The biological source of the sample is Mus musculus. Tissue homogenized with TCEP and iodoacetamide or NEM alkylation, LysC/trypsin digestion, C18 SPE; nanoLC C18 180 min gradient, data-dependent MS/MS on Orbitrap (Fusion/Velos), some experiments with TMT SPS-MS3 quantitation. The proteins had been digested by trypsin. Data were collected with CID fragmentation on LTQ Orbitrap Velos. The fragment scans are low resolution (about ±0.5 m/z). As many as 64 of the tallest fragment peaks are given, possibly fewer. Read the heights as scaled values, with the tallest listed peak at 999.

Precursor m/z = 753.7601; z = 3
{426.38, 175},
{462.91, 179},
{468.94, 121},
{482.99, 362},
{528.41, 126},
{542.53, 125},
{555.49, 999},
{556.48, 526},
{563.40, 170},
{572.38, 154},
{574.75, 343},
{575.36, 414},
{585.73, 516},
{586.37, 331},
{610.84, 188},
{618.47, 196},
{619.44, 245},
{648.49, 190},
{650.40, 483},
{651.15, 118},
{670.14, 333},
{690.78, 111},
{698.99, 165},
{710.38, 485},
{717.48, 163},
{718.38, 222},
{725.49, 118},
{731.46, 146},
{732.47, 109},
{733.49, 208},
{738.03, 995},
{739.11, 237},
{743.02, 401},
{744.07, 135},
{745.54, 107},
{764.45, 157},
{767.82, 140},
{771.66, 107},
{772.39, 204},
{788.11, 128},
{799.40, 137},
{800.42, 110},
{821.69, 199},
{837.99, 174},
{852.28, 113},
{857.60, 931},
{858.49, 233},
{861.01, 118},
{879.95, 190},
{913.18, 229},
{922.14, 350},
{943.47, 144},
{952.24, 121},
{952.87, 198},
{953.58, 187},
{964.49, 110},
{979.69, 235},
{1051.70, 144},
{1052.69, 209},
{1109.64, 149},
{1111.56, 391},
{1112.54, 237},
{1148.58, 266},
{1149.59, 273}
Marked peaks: y3+ = 618.47; y4+ = 717.48; y7+ = 1051.70; y8+ = 1148.58; y8++ = 574.75; y11++ = 733.49; b6++ = 426.38; b7+ = 964.49; b7++ = 482.99; b8+ = 1111.56; b13++ = 821.69; b15+++ = 710.38; b8+ iso1 = 1112.54
Assignment: [+229.1629]-LHGQEGLFPGNYVEK[+229.1629]I
Confidence in the match: 0.98
Mods: a TMT 6/10/11-plex tag on the N-terminus and a TMT 6/10/11-plex tag on K15
Mass error: +5.3 ppm
Bonds covered: 8 of 15
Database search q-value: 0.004
Taxon: Mus musculus
Observed mass: 2258.258 Da
Order not fixed by the main ion series: L1-E5, G10-Y12, E14-K15